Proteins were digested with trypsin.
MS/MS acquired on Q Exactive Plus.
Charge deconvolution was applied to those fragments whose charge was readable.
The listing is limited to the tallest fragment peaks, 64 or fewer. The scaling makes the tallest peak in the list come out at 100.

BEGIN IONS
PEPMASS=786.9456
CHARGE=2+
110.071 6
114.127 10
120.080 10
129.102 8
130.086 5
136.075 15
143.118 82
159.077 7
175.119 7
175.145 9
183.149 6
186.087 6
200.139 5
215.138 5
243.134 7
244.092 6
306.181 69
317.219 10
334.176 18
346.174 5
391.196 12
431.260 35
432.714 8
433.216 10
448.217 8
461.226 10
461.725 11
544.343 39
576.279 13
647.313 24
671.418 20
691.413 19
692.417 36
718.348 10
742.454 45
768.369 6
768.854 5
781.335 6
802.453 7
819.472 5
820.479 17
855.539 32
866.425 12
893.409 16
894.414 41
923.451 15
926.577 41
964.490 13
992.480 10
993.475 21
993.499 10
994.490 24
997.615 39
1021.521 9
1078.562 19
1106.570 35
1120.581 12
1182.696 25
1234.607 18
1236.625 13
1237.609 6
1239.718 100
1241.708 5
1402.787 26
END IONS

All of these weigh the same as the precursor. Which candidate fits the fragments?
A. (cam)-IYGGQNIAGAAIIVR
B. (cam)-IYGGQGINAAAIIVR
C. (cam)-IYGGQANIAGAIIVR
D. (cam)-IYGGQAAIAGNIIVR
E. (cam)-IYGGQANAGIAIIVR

D, peptide (cam)-IYGGQAAIAGNIIVR. b and y ions that find a matching peak: 9 for A, 9 for B, 11 for C, 15 for D and 11 for E.

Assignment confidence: 85%
Fragment ions: 136.075 [imm Y]; 143.118 [a(1)]; 175.119 [y(1)]; 186.087 [int GQ]; 306.181 [a(2)]; 334.176 [b(2)]; 391.196 [b(3)]; 448.217 [b(4)]; 576.279 [b(5)]; 647.313 [b(6)]; 671.418 [y(6)]; 718.348 [b(7)]; 742.454 [y(7)]; 855.539 [y(8)]; 926.577 [y(9)]; 997.615 [y(10)]; 1182.696 [y(12)]; 1239.718 [y(13)]; 1402.787 [y(14)]